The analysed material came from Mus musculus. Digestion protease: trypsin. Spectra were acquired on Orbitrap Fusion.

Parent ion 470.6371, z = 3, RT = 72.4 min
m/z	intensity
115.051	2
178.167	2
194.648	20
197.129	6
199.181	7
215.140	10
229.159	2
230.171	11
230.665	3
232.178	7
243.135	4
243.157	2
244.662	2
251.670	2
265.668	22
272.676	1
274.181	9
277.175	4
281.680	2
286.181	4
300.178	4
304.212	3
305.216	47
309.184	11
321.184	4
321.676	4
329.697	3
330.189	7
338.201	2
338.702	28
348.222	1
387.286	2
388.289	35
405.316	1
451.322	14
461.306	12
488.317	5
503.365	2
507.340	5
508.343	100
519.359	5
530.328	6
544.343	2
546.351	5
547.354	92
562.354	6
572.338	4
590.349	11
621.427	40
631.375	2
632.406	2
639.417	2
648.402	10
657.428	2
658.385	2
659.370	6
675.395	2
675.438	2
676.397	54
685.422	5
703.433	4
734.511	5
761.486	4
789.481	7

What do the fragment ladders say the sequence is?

From precursor m/z 470.6371 and charge 3+, the neutral mass comes to 1408.889 Da.

Stepping through the y ions from the C-terminus, beginning from water plus a proton (19.018):
y1 451.322: +432.304 = K(+304.21)
y2 508.343: +57.021 = G
y3 621.427: +113.084 = L/I
y4 734.511: +113.084 = L/I
The whole peptide (MH+) lies 675.39 above the last y ion, matching a gap that this step does not resolve

Stepping through the b ions from the N-terminus, beginning from a proton (1.007):
b2 547.354: +546.347 = possibly K(+304.21) + N (order not shown)
b3 676.397: +129.043 = E
b4 789.481: +113.084 = L/I
What remains between the final b ion and the whole peptide (MH+, less water)? 602.41 = a gap that this step does not resolve

From these steps alone: (546.347 Da)ELLGK[TMTpro]. Mass does not tell L from I, so L stands for either.

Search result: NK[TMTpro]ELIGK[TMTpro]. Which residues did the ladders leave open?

546.347 Da is NK[TMTpro], whose residues add up to 546.345.
Its calculated mass is 1408.890 Da, and the precursor gives 1408.889.

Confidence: good
Explained peaks: y1 = 451.32, y2 = 508.34, y3 = 621.43, y4 = 734.51, b2 = 547.35, b2(2+) = 274.18, b3 = 676.40, b3(2+) = 338.70, b4 = 789.48, b2-17 = 530.33, b2-17(2+) = 265.67, b3-18 = 658.39, b3-17 = 659.37, b3-18(2+) = 329.70, b3-17(2+) = 330.19, a2 = 519.36, a3 = 648.40, a4 = 761.49, internal-EL-28 = 215.14, internal-EL = 243.14, internal-K[TMTpro]E-18 = 544.34, internal-K[TMTpro]E = 562.35, internal-K[TMTpro]EL-18 = 657.43, internal-K[TMTpro]EL = 675.44, tag ion = 305.22